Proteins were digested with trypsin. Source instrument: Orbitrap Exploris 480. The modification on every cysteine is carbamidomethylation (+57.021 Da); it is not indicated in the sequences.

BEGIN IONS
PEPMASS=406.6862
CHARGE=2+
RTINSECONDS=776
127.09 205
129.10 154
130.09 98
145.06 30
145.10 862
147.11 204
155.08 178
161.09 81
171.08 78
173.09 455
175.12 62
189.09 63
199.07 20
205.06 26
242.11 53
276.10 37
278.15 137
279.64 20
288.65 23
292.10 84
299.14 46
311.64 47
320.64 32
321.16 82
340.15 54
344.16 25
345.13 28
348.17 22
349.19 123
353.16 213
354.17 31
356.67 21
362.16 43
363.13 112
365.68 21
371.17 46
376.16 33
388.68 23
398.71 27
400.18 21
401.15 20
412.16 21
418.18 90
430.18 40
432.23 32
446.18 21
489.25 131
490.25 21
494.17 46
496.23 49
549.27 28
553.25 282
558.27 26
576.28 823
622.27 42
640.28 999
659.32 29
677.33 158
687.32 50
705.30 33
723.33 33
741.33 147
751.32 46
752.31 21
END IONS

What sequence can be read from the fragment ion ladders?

The precursor at m/z 406.6862 with charge 2+ has a neutral mass of 811.358 Da.

y ions in order from the C-terminus, measured from water plus a proton (19.018):
y1 147.11: +128.09 = K
y2 278.15: +131.04 = M
y3 349.19: +71.04 = A
y4 496.23: +147.04 = M(+15.99)
y5 553.25: +57.02 = G
y6 640.28: +87.03 = S
y7 741.33: +101.05 = T
From the last y ion up to MH+: 71.04 = A

The matching sequence is ATSGM[+15.9949]AMK, which has a calculated mass of 811.357 Da.

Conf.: very high
Ions assigned: 640.28 [y6], 145.10 [a2], 576.28 [y6-CH4SO], 173.09 [b2], 553.25 [y5], 147.11 [y1], 155.08 [b2-H2O], 677.33 [y7-CH4SO], 129.10 [y1-H2O], 741.33 [y7], 278.15 [y2], 489.25 [y5-CH4SO], 349.19 [y3], 363.13 [internal-SGM[+15.9949]A], 130.09 [y1-NH3], 292.10 [internal-SGM[+15.9949]], 161.09 [internal-TS-CO], 171.08 [internal-TS-H2O], 189.09 [internal-TS], 242.11 [b3-H2O], 496.23 [y4], 311.64 [y6-H2O^2+], 299.14 [b4-H2O], 371.17 [y7^2+], 362.16 [y7-H2O^2+], 622.27 [y6-H2O], 276.10 [internal-GM[+15.9949]A], 723.33 [y7-H2O], 432.23 [y4-CH4SO], 320.64 [y6^2+], 145.06 [internal-SG], 205.06 [internal-GM[+15.9949]], 288.65 [y6-CH4SO^2+], 400.18 [b5-CH4SO], 446.18 [b5-H2O]